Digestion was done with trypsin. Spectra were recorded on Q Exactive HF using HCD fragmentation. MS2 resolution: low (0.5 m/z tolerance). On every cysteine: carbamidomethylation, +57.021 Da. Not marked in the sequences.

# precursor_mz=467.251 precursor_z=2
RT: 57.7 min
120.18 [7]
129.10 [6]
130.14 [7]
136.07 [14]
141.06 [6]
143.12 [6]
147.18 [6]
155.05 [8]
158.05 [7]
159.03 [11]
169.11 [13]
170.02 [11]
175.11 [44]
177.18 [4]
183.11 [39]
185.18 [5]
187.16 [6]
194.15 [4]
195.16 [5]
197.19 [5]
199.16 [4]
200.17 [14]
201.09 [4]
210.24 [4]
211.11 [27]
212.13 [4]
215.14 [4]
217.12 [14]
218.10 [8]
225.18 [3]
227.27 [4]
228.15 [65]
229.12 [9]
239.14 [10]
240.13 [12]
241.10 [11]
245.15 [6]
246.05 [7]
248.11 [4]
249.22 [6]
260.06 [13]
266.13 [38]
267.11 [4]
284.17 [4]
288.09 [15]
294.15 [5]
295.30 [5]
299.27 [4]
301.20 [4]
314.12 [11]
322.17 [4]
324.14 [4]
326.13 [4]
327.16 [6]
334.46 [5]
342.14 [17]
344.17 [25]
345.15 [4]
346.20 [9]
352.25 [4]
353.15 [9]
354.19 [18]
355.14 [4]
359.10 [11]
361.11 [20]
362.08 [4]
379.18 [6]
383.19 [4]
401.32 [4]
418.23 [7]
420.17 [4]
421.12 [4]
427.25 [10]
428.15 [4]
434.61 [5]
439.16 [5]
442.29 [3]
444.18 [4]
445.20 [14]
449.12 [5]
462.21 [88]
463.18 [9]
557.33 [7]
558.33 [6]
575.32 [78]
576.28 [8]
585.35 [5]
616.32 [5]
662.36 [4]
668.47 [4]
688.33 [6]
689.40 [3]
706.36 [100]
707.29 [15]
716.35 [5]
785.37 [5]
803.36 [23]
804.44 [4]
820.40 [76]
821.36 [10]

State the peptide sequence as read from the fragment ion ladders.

Precursor at m/z 467.251 and 2+, hence neutral mass 932.487 Da.

y ions: C-terminus first, starting mass water plus a proton (19.018):
y1 175.11: +156.09 = R
y2 361.11: +186.00 = W
y3 462.21: +101.10 = T
y4 575.32: +113.11 = L/I
y5 706.36: +131.04 = M
y6 820.40: +114.04 = N
Step from the last y ion to MH+: 113.09 = L/I

The b ladder begins at 1.007 (a proton) and is read from the N-terminus:
b2 228.15: +227.14 = possibly A + R, or K/Q + V, or L/I + N (order not shown)
b3 359.10: +130.95 = M

Match = LNMLTWR, mass (calc.) = 932.490 Da. Note that the steps do not separate L from I.

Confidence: 99%
Marked peaks:
y5	706.36
y3	462.21
y4	575.32
y6	820.40
b2	228.15
y1	175.11
b2-NH3	211.11
y2-NH3	344.17
y6-NH3	803.36
y2	361.11
b3-NH3	342.14
y4(2+)	288.09
y5 M+1	707.29
y3-NH3	445.20
a2	200.17
b3	359.10
imm(W)	159.03
y6 M+1	821.36
y3 M+1	463.18
y4 M+1	576.28
y1-NH3	158.05
y4-H2O	557.33
y5-H2O	688.33
y2 M+1	362.08
y6-NH3 M+1	804.44